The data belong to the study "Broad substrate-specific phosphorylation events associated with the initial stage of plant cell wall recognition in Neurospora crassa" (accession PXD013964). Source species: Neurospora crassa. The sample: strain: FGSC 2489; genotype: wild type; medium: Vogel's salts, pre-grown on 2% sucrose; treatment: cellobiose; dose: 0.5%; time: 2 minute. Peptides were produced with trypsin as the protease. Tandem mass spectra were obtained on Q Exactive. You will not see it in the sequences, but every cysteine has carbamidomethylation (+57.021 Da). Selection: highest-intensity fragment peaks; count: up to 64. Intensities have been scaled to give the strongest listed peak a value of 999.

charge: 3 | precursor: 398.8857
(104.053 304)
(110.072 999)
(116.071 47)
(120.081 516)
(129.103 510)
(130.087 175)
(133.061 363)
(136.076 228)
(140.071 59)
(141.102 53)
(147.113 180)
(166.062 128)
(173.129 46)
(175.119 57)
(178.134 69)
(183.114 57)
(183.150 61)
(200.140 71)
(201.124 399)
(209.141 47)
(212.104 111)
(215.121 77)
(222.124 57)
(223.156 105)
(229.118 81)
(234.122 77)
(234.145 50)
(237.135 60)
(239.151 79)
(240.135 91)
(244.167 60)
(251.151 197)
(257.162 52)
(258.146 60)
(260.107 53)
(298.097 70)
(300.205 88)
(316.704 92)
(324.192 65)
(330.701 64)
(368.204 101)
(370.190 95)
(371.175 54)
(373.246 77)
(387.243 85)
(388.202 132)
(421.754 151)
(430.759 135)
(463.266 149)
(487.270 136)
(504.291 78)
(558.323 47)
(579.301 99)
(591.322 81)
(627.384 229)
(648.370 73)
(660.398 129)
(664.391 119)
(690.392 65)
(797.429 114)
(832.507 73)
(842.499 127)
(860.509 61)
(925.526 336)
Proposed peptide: HVRPGLLSMAN 0.98
PTMs: none
Chemical formula: C51H87N17O14S
Calculated mass: 1193.6339 Da
Explained intensity: 31%
Source protein: Peptidyl-prolyl cis-trans isomerase, mitochondrial (csr-1, P10255)
Cleavage: one end was not made by the enzyme
Order taken from the database: H1-V2, R3-L6, M9-A10
Peak assignments: y1 +N = 133.06 | b2 +HV = 237.14 | b6 = 660.40 | b6^2+ = 330.70 | b7^2+ +L = 387.24 | b8 +S = 860.51 | b8^2+ = 430.76 | b8-18 = 842.50 | b8-18^2+ = 421.75 | b9-18^2+ = 487.27 | a2 = 209.14 | imm(M) = 104.05 | imm(H) = 110.07